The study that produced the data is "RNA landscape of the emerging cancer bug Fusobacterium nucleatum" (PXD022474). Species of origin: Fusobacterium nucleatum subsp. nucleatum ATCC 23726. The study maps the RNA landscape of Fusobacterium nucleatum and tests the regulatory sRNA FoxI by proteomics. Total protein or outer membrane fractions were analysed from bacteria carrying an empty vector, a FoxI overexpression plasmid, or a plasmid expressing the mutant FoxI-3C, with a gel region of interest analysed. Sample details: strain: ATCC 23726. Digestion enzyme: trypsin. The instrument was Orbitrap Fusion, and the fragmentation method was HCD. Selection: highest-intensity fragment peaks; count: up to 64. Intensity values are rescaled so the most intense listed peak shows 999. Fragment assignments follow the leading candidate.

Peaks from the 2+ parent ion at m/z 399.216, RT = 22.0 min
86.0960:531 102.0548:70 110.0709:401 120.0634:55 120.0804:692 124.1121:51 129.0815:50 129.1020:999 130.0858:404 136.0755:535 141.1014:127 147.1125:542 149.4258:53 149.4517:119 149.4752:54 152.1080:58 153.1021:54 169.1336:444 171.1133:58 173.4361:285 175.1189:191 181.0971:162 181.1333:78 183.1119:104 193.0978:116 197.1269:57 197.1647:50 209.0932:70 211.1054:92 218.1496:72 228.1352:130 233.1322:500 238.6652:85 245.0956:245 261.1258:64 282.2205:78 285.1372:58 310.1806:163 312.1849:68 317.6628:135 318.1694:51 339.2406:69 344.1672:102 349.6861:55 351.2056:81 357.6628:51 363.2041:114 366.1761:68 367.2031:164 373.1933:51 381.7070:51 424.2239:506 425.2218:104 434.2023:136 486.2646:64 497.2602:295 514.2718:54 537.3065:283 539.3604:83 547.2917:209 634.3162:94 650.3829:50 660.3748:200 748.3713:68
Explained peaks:
m/z 147.1125: y1
m/z 310.1806: y2
m/z 367.2031: y3
m/z 424.2239: y4
m/z 537.3065: y5
m/z 650.3829: y6
m/z 261.1258: b2
m/z 129.1020: y1-18
m/z 130.0858: y1-17
m/z 233.1322: a2
m/z 228.1352: internal IGG
m/z 86.0960: imm(L/I)
m/z 136.0755: imm(Y)
Sequence: M[+15.9949]IIGGYK, very strong
PTMs: oxidation on M1
Formula: C36H60N8O10S
Monoisotopic mass: 796.4153 Da
Explained intensity: 44%
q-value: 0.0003
From protein: DegT/DnrJ/EryC1/StrS aminotransferase family protein (degT, D5RFH1)
Precursor neutral mass: 796.417 Da